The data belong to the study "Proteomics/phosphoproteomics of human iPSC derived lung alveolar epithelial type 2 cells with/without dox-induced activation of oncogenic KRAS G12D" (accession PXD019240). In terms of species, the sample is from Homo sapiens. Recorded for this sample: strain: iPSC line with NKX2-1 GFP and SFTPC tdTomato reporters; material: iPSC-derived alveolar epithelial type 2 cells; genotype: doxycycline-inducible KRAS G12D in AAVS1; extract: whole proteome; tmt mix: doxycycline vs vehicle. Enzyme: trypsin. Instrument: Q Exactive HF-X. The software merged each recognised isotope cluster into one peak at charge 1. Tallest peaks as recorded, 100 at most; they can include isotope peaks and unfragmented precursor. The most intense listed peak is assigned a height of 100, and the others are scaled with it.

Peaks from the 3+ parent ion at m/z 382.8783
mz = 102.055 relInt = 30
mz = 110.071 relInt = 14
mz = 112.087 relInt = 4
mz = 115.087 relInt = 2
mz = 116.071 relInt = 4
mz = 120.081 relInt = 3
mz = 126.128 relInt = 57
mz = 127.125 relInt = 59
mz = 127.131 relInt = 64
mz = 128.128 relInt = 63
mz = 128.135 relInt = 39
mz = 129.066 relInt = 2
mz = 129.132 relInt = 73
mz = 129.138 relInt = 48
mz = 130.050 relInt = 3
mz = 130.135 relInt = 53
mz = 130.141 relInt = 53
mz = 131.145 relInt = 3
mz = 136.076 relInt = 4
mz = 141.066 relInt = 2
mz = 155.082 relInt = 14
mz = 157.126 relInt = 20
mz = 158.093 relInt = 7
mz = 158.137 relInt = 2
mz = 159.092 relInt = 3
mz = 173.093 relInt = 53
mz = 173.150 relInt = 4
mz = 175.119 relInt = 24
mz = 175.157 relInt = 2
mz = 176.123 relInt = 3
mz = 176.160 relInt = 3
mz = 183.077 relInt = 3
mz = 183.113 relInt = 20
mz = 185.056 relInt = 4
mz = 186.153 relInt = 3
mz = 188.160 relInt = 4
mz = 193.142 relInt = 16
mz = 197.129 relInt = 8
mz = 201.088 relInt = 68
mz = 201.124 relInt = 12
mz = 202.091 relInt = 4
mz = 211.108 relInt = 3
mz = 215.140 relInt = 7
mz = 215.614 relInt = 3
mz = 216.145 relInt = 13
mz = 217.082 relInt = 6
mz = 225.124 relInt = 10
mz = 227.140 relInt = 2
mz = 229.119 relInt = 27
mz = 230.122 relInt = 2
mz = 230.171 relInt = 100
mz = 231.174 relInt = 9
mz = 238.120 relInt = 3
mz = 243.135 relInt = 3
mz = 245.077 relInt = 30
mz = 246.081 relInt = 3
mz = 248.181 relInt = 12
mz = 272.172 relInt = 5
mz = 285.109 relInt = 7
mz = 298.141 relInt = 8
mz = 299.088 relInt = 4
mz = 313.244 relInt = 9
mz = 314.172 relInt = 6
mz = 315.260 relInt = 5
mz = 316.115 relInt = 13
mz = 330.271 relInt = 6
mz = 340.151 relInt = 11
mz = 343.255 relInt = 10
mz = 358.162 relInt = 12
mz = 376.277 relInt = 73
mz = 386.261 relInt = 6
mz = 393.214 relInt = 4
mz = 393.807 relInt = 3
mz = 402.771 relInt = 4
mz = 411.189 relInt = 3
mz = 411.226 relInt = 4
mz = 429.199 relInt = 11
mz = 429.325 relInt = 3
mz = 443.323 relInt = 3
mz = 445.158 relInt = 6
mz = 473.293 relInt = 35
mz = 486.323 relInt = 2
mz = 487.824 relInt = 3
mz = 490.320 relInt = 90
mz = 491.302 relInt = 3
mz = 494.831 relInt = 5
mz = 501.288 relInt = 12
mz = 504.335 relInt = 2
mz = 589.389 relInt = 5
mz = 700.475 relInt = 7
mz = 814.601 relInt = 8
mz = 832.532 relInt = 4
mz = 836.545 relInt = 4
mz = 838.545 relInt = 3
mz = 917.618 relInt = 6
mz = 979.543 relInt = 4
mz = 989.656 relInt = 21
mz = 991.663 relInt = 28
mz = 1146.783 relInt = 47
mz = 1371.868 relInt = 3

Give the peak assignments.
imm. E (102.055) | reporter ion (126.128) | reporter ion (127.125) | reporter ion (127.131) | reporter ion (128.128) | reporter ion (128.135) | reporter ion (129.132) | reporter ion (129.138) | reporter ion (130.135) | reporter ion (130.141) | reporter ion (131.145) | a2 (173.093) | b2-H2O (183.077) | b2 (201.088) | b2 13C (202.091) | cleaved tag (230.171) | cleaved tag 13C (231.174) | b3 (314.172) | int. ELD-H2O (340.151) | int. ELD (358.162) | y1 (376.277) | b4-H2O (411.189) | b4 (429.199) | y2-NH3 (473.293) | y2 (490.320) | y3 (589.389)

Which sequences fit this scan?
AELDEVNK(tmt) (99%)

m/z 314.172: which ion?
Identity of m/z 314.172: b3 - the first 3 residues (AEL), charge 1+.

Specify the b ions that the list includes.
b2, b3 and b4.

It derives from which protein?
Lamin-B2 (LMNB2, Q03252), residues 126 to 133.